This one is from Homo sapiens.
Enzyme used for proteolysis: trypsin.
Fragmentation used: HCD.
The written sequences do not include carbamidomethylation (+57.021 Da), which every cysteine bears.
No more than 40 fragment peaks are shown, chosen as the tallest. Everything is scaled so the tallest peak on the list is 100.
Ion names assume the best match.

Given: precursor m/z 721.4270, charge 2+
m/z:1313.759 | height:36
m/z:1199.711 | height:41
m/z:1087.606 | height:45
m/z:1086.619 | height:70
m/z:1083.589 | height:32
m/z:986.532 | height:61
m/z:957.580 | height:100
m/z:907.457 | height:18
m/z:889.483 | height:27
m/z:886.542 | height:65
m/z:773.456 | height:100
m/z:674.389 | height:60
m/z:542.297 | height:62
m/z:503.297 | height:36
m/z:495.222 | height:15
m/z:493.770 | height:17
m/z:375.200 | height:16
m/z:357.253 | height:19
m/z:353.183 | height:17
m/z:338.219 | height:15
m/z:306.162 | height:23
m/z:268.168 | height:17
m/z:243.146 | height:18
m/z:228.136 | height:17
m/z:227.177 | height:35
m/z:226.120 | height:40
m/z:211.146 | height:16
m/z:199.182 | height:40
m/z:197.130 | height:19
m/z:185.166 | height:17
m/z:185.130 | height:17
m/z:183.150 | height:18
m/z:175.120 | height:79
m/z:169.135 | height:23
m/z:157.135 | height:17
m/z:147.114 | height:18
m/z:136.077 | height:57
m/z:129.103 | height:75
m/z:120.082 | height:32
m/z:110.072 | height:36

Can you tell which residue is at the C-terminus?
Arginine (R)

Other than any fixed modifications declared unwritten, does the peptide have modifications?
Modifications to report: none.

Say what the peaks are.
175.120 (y1) | 375.200 (y3) | 674.389 (y6) | 773.456 (y7) | 886.542 (y8) | 957.580 (y9) | 1086.619 (y10) | 1199.711 (y11) | 1313.759 (y12) | 243.146 (b2) | 226.120 (b2-NH3) | 338.219 (b3-H2O) | 157.135 (int(AI-CO)) | 185.130 (int(AI)) | 228.136 (int(NL))

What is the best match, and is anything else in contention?
KNLEAIVSVIAER [high, 99%]

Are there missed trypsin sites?
Yes, 1: after K1.